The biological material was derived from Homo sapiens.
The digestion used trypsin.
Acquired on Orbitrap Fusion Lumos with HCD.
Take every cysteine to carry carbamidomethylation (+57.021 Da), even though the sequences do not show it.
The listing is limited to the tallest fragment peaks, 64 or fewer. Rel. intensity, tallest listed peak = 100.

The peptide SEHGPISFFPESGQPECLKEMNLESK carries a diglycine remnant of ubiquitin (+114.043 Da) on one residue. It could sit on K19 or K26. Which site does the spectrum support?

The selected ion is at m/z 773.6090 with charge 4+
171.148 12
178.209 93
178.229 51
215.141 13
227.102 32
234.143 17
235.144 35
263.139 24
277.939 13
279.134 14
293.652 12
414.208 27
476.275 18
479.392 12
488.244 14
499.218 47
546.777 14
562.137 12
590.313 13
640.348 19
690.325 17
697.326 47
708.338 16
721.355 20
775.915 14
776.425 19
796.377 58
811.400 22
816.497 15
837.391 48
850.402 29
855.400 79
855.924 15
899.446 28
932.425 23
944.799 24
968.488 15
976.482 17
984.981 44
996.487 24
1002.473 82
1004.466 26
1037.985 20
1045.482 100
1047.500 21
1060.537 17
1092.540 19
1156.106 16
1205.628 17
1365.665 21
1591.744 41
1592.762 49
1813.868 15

The assignment to K19 agrees with y4 at 476.275, y6 at 721.355 and y7 at 850.402, while the assignment to K26 does not. The modification is placed on K19, which gives SEHGPISFFPESGQPECLK[GG]EMNLESK.

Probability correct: 99%
Fragment matches: PE internal = 227.102, y2 = 234.143, y4 = 476.275, PESGQ internal = 499.218, y8²⁺ = 546.777, y5 = 590.313, b7-H2O = 690.325, y17³⁺ = 697.326, b7 = 708.338, y6 = 721.355, y12²⁺ = 796.377, b8-H2O = 837.391, y7 = 850.402, b8 = 855.400, y15²⁺ = 932.425, b9 = 1002.473, y17²⁺ = 1045.482, y8 = 1092.540, y9 = 1205.628, y10 = 1365.665, y12 = 1591.744